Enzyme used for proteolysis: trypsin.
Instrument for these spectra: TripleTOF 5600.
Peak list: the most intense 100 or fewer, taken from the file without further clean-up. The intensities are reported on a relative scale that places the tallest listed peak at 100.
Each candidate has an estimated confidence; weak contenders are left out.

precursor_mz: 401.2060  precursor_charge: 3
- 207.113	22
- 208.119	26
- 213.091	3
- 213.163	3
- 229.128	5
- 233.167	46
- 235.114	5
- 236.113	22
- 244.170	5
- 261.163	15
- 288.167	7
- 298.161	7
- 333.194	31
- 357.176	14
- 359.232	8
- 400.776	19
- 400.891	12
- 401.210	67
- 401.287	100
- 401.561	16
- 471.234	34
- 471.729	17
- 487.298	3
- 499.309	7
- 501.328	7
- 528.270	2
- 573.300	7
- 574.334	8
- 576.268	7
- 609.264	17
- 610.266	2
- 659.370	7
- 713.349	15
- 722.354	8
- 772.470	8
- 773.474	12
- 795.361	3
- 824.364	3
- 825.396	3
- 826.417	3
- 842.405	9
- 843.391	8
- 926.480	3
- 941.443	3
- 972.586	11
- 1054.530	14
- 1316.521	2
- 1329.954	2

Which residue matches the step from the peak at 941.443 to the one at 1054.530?
Taking the difference yields 113.087, in agreement with leucine or isoleucine (L/I), residue mass 113.084.

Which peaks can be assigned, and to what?
401.210 is precursor+++ | 233.167 is a2 | 471.234 is y7++ | 333.194 is y2 | 713.349 is y5 | 261.163 is b2 | 357.176 is y5++ | 1054.530 is y8 | 576.268 is y4 | 213.163 is int IV | 824.364 is y6-H2O | 941.443 is y7

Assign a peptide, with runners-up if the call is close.
FIVEHQDWK [firm, 98%]

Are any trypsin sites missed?
The peptide contains none.

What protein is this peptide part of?
Spectrin, beta, non-erythrocytic 5 (A0A8C7TQQ7), residues 2592 to 2600; number of other genes with the same peptide: 1.

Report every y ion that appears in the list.
y2, y4, y5, y7 and y8.

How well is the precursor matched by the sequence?
Expected m/z 401.2049; deviation +2.8 ppm.